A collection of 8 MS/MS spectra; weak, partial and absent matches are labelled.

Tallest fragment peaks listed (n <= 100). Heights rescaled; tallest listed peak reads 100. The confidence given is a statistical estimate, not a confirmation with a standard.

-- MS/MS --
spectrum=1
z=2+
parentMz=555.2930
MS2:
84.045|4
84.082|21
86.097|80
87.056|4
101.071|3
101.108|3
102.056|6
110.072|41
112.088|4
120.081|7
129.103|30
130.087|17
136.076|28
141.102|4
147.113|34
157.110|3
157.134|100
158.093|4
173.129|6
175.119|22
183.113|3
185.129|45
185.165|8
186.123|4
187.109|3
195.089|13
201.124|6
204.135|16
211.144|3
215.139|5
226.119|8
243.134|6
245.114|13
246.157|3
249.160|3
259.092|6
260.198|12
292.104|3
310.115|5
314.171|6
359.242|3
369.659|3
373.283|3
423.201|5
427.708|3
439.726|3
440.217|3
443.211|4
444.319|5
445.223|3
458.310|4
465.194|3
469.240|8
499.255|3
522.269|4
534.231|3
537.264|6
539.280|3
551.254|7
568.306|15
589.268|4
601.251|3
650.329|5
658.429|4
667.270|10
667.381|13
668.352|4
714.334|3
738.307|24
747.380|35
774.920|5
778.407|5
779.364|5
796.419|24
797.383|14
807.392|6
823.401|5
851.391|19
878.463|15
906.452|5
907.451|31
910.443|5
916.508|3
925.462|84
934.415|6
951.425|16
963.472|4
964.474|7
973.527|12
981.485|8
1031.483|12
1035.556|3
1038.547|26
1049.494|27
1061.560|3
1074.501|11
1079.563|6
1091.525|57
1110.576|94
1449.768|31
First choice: no confident match

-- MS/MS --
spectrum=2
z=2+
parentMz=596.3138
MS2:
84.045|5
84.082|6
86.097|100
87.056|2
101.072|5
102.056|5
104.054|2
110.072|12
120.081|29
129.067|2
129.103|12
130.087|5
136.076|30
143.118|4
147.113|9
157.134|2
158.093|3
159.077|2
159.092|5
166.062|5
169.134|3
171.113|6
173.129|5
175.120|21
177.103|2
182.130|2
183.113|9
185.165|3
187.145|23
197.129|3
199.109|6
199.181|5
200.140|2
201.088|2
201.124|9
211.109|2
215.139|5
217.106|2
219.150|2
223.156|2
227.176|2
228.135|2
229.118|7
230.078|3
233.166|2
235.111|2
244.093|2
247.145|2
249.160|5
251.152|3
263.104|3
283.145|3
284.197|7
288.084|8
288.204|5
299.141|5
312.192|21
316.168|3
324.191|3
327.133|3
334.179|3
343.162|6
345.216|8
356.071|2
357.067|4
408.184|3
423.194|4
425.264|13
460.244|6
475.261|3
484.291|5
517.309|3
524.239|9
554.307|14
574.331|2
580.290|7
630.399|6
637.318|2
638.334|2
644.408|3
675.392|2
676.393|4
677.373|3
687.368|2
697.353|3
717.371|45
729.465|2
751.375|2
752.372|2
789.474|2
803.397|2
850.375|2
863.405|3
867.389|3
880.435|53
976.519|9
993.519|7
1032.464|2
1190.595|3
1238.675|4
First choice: [Formyl]-GLLYYEHLR
P(correct): 85%
Bond coverage: 7 of 8
Interpreted peaks: 175.12 -> y_1 | 288.20 -> y_2 | 425.26 -> y_3 | 554.31 -> y_4 | 717.37 -> y_5 | 880.44 -> y_6 | 993.52 -> y_7 | 199.11 -> b_2 | 312.19 -> b_3 | 475.26 -> b_4 | 158.09 -> y_1-NH3 | 863.41 -> y_6-NH3 | 171.11 -> a_2 | 284.20 -> a_3 | 199.18 -> LL-CO internal | 223.16 -> HL-CO internal | 227.18 -> LL internal | 251.15 -> HL internal | 299.14 -> YY-CO internal | 327.13 -> YY internal | 84.05 -> imm(E-H2O) | 86.10 -> imm(L/I) | 102.06 -> imm(E) | 110.07 -> imm(H) | 136.08 -> imm(Y)

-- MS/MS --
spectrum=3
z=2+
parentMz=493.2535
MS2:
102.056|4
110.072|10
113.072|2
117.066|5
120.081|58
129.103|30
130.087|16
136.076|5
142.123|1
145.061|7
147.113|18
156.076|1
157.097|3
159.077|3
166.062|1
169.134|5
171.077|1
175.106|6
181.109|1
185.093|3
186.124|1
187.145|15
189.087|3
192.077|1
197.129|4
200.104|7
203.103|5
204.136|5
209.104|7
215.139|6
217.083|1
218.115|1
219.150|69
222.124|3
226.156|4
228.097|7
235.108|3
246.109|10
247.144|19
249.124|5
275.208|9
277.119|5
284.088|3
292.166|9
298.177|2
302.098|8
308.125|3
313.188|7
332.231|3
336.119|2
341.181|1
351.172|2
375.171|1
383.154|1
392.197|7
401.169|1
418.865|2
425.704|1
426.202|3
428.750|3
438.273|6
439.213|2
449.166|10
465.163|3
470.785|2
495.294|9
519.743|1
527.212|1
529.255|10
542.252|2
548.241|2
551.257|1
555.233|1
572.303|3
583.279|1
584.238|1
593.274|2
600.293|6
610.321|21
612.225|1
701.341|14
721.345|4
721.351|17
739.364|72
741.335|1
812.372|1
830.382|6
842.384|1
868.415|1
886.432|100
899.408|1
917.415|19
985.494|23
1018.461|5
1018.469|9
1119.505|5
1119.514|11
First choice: VFED[Carbamidomethyl]YKK
P(correct): 65%
Other contenders: VFEDYK[Carbamidomethyl]K (5%)
Same sequence; the site is what is uncertain.
Interpreted peaks, taking the likeliest candidate: 147.11 -> y_1 | 275.21 -> y_2 | 438.27 -> y_3 | 610.32 -> y_4 | 739.36 -> y_5 | 886.43 -> y_6 | 247.14 -> b_2 | 548.24 -> b_4 | 129.10 -> y_1-H2O | 130.09 -> y_1-NH3 | 721.35 -> y_5-H2O | 868.42 -> y_6-H2O | 219.15 -> a_2 | 249.12 -> FE-CO internal | 277.12 -> FE internal | 284.09 -> ED[Carbamidomethyl]-H2O internal | 292.17 -> YK internal | 302.10 -> ED[Carbamidomethyl] internal | 308.13 -> D[Carbamidomethyl]Y-CO internal | 336.12 -> D[Carbamidomethyl]Y internal | 449.17 -> FED[Carbamidomethyl] internal | 465.16 -> ED[Carbamidomethyl]Y internal | 102.06 -> imm(E) | 120.08 -> imm(F) | 136.08 -> imm(Y)

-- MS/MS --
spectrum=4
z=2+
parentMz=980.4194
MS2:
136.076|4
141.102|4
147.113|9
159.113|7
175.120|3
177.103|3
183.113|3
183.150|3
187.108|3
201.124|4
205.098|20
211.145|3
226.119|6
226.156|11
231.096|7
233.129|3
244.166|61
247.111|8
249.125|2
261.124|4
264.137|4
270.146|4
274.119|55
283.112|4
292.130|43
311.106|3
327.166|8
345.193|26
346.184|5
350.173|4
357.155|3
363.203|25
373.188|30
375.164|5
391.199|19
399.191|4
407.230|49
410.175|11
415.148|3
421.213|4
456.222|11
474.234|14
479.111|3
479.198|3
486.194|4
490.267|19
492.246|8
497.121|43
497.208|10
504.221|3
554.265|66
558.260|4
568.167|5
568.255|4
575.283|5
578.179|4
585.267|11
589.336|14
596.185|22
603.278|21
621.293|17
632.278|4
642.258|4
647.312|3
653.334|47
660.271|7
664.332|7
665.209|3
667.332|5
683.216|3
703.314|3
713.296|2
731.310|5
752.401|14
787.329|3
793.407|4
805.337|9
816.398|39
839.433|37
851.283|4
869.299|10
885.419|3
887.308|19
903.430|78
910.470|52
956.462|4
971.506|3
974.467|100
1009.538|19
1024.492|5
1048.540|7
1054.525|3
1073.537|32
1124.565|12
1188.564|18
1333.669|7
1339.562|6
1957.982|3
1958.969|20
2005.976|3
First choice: FGSVTEC[Trioxidation]DVASYVM[Oxidation]YPK
P(correct): 90%
Bond coverage: 15 of 16
Interpreted peaks: 147.11 -> y_1 | 244.17 -> y_2 | 407.23 -> y_3 | 554.27 -> y_4 | 653.33 -> y_5 | 816.40 -> y_6 | 903.43 -> y_7 | 974.47 -> y_8 | 1073.54 -> y_9 | 1188.56 -> y_10 | 1339.56 -> y_11 | 205.10 -> b_2 | 292.13 -> b_3 | 391.20 -> b_4 | 492.25 -> b_5 | 621.29 -> b_6 | 887.31 -> b_8 | 226.16 -> y_2-H2O | 490.27 -> y_4-CH4SO | 589.34 -> y_5-CH4SO | 752.40 -> y_6-CH4SO | 839.43 -> y_7-CH4SO | 885.42 -> y_7-H2O | 910.47 -> y_8-CH4SO | 956.46 -> y_8-H2O | 1009.54 -> y_9-CH4SO | 1124.57 -> y_10-CH4SO | 274.12 -> b_3-H2O | 373.19 -> b_4-H2O | 474.23 -> b_5-H2O | 603.28 -> b_6-H2O | 869.30 -> b_8-H2O | 177.10 -> a_2 | 264.14 -> a_3 | 363.20 -> a_4 | 159.11 -> SV-CO internal | 183.11 -> VT-H2O internal | 187.11 -> SV internal | 201.12 -> VT internal | 231.10 -> TE internal | 233.13 -> YP-CO internal | 247.11 -> VM[Oxidation] internal | 261.12 -> YP internal | 283.11 -> M[Oxidation]Y-CO internal | 311.11 -> M[Oxidation]Y internal | 350.17 -> SYV internal | 410.18 -> YVM[Oxidation] internal | 497.12 -> TEC[Trioxidation]D internal | 497.21 -> SYVM[Oxidation] internal | 136.08 -> imm(Y)

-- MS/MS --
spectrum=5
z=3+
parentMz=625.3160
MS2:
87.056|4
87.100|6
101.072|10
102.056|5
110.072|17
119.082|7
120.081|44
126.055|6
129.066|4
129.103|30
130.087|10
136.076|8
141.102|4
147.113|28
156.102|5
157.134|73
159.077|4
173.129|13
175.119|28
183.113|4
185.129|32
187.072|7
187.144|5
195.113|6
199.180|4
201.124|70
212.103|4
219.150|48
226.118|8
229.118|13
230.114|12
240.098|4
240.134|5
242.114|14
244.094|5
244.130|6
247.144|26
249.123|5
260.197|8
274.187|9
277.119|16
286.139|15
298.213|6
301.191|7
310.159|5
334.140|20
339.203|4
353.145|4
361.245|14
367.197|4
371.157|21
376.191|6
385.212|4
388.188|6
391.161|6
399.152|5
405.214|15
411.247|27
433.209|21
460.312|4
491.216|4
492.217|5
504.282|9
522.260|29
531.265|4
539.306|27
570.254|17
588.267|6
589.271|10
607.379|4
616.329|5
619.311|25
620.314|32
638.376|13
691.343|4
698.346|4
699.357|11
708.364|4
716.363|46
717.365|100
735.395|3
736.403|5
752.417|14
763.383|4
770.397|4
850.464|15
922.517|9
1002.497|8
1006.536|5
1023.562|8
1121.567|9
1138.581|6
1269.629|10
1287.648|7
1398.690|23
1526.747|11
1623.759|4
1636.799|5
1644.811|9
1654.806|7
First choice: DITQQQEEELRDQIK as its M+1 isotope
P(correct): 60%
Interpreted peaks: 147.11 -> y_1 | 260.20 -> y_2 | 1287.65 -> y_10 | 708.36 -> y_11^2 | 1644.81 -> y_13 | 229.12 -> b_2 | 129.10 -> y_1-H2O | 130.09 -> y_1-NH3 | 1269.63 -> y_10-H2O | 1398.69 -> y_11-NH3 | 699.36 -> y_11-H2O^2 | 1526.75 -> y_12-NH3 | 763.38 -> y_12-H2O^2 | 201.12 -> a_2 | 619.31 -> prec-NH3^3 | 101.07 -> imm(Q) | 102.06 -> imm(E)

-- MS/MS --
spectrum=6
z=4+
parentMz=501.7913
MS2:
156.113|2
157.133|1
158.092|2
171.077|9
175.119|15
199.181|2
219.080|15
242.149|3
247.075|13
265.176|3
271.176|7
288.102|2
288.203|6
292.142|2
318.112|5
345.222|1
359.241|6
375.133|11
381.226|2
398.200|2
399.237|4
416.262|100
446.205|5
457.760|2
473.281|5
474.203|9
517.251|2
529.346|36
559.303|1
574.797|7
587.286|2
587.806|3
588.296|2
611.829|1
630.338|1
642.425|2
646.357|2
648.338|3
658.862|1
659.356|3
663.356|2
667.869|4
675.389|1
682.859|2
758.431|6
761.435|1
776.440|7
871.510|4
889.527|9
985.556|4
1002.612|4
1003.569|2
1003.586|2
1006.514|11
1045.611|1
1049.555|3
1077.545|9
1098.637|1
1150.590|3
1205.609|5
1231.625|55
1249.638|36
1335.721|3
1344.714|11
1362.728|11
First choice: DMAGVLKPH[Carbamidomethyl]AATLLIGAIR
P(correct): 50%
Other contenders: DMAGVLK[Carbamidomethyl]PHAATLLIGAIR (25%)
Same sequence; the site is what is uncertain.
Interpreted peaks, taking the likeliest candidate: 175.12 -> y_1 | 288.20 -> y_2 | 359.24 -> y_3 | 416.26 -> y_4 | 529.35 -> y_5 | 265.18 -> y_5^2 | 642.43 -> y_6 | 247.08 -> b_2 | 318.11 -> b_3 | 375.13 -> b_4 | 474.20 -> b_5 | 587.29 -> b_6 | 1006.51 -> b_9 | 1077.55 -> b_10 | 574.80 -> b_11^2 | 1249.64 -> b_12 | 1362.73 -> b_13 | 158.09 -> y_1-NH3 | 271.18 -> y_2-NH3 | 399.24 -> y_4-NH3 | 1231.63 -> b_12-H2O | 1344.71 -> b_13-H2O | 219.08 -> a_2 | 446.21 -> a_5 | 1049.56 -> a_10 | 242.15 -> IGA internal | 292.14 -> PH[Carbamidomethyl] internal

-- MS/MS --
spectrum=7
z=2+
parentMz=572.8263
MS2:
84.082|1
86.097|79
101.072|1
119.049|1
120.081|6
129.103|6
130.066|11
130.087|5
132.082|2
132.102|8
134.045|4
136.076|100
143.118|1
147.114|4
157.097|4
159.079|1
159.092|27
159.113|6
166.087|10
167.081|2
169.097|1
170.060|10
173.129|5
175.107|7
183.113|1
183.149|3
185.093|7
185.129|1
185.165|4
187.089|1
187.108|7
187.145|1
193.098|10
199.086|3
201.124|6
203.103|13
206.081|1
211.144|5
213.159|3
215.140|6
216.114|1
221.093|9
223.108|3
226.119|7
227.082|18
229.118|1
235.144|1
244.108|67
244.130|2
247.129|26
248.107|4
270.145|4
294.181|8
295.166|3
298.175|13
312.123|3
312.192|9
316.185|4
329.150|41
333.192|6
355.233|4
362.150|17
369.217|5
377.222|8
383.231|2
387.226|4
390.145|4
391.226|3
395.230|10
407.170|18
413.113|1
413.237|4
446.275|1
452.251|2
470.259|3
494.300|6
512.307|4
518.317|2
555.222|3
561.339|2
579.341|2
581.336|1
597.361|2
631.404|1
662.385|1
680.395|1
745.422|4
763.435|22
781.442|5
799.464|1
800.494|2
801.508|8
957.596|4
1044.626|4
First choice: TTLAPLTTVID
P(correct): 90%
Bond coverage: 7 of 10 | Termini: one end was not made by the enzyme
Interpreted peaks: 134.05 -> y_1 | 247.13 -> y_2 | 203.10 -> b_2 | 316.19 -> b_3 | 387.23 -> b_4 | 597.36 -> b_6 | 799.46 -> b_8 | 229.12 -> y_2-H2O | 185.09 -> b_2-H2O | 298.18 -> b_3-H2O | 369.22 -> b_4-H2O | 680.40 -> b_7-H2O | 781.44 -> b_8-H2O | 175.11 -> a_2 | 294.18 -> PLT-H2O internal | 312.19 -> PLT internal | 383.23 -> TLAP internal | 413.24 -> PLTT internal | 512.31 -> PLTTV internal | 86.10 -> imm(L/I)

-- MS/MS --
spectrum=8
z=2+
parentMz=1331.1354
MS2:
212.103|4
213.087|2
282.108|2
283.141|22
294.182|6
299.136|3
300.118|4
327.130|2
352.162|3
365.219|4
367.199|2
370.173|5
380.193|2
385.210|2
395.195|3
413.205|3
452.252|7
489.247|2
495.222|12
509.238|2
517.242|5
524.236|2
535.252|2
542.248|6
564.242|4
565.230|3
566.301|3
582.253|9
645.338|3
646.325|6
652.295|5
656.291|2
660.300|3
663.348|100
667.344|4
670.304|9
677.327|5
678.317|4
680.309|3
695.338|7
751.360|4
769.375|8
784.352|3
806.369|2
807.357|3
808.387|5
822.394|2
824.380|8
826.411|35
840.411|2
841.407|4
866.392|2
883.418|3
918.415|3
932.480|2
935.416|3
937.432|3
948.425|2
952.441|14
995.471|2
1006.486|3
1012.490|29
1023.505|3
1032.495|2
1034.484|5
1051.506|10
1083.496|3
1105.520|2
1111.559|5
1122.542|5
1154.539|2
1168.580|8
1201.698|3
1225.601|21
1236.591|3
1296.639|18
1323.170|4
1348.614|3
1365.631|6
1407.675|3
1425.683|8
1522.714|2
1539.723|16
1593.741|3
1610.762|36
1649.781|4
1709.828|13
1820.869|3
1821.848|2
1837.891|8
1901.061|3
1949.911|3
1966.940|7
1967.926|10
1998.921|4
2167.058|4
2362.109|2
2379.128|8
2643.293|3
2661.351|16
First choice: PANPDSIEQVANEAGGVWYPNSAFK
P(correct): 99%
Bond coverage: 20 of 24 | Termini: one end was not made by the enzyme
Interpreted peaks: 294.18 -> y_2 | 365.22 -> y_3 | 452.25 -> y_4 | 663.35 -> y_6 | 826.41 -> y_7 | 1012.49 -> y_8 | 1111.56 -> y_9 | 1168.58 -> y_10 | 1225.60 -> y_11 | 1296.64 -> y_12 | 1425.68 -> y_13 | 1539.72 -> y_14 | 1610.76 -> y_15 | 1709.83 -> y_16 | 1837.89 -> y_17 | 1966.94 -> y_18 | 2167.06 -> y_20 | 2379.13 -> y_22 | 283.14 -> b_3 | 380.19 -> b_4 | 495.22 -> b_5 | 582.25 -> b_6 | 695.34 -> b_7 | 824.38 -> b_8 | 952.44 -> b_9 | 1051.51 -> b_10 | 1122.54 -> b_11 | 1236.59 -> b_12 | 1365.63 -> b_13 | 1649.78 -> b_17 | 1998.92 -> b_19 | 645.34 -> y_6-H2O | 646.33 -> y_6-NH3 | 995.47 -> y_8-NH3 | 1407.68 -> y_13-H2O | 1593.74 -> y_15-NH3 | 1820.87 -> y_17-NH3 | 1949.91 -> y_18-NH3 | 2362.11 -> y_22-NH3 | 564.24 -> b_6-H2O | 565.23 -> b_6-NH3 | 677.33 -> b_7-H2O | 678.32 -> b_7-NH3 | 806.37 -> b_8-H2O | 807.36 -> b_8-NH3 | 935.42 -> b_9-NH3 | 1034.48 -> b_10-NH3 | 1105.52 -> b_11-NH3 | 1348.61 -> b_13-NH3 | 667.34 -> a_7 | 212.10 -> NP internal | 213.09 -> PD internal | 282.11 -> PDS-H2O internal | 299.14 -> PNS internal | 300.12 -> PDS internal | 327.13 -> NPD internal | 370.17 -> PNSA internal | 413.21 -> PDSI internal | 517.24 -> PNSAF internal | 542.25 -> PDSIE internal | 670.30 -> PDSIEQ internal

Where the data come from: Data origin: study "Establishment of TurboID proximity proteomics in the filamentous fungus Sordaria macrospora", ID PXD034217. The origin of the sample is Sordaria macrospora. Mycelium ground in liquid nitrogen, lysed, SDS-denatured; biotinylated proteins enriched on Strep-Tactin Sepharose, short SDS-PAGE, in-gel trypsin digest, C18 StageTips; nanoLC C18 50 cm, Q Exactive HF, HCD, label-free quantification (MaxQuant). Protease for the digest: trypsin. Spectra were acquired on Q Exactive HF. The peak lists were processed by MaxQuant, which moves fragments of known charge to their 1+ m/z.